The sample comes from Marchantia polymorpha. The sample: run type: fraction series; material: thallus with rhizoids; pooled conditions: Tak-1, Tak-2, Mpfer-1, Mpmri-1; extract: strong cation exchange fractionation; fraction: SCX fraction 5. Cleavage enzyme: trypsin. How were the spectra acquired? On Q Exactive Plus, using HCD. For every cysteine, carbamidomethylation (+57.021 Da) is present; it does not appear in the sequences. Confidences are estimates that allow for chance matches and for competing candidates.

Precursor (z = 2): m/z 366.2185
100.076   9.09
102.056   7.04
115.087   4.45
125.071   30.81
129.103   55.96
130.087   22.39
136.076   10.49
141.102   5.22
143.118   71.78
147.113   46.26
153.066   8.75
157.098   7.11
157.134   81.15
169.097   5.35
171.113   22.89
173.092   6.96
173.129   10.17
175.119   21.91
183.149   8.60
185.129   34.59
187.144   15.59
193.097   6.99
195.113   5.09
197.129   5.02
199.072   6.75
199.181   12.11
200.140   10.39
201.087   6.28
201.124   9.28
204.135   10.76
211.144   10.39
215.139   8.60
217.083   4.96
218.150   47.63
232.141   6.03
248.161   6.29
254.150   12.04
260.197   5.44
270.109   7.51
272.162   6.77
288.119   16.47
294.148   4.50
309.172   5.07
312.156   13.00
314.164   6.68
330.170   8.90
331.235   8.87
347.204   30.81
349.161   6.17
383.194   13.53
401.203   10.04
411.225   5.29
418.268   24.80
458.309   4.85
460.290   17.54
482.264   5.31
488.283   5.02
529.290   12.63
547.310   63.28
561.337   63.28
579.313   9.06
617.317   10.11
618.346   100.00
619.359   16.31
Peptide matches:
  LAESIAK | very high
Formula: C32H58N8O11
Calculated mass: 730.4225 Da
Intensity explained: 53%
Bond coverage: 6 of 6
Interpreted peaks: 102.056 immonium E; 129.103 y(1)-H2O; 130.087 y(1)-NH3; 147.113 y(1); 157.134 a(2); 173.092 internal AE-CO; 185.129 b(2); 199.072 internal ES-H2O; 200.140 y(2)-H2O; 201.087 internal AE; 201.124 y(2)-NH3; 217.083 internal ES; 218.150 y(2); 254.150 internal SIA-H2O; 270.109 internal AES-H2O; 272.162 internal SIA; 288.119 internal AES; 331.235 y(3); 383.194 b(4)-H2O; 401.203 b(4); 418.268 y(4); 547.310 y(5); 618.346 y(6)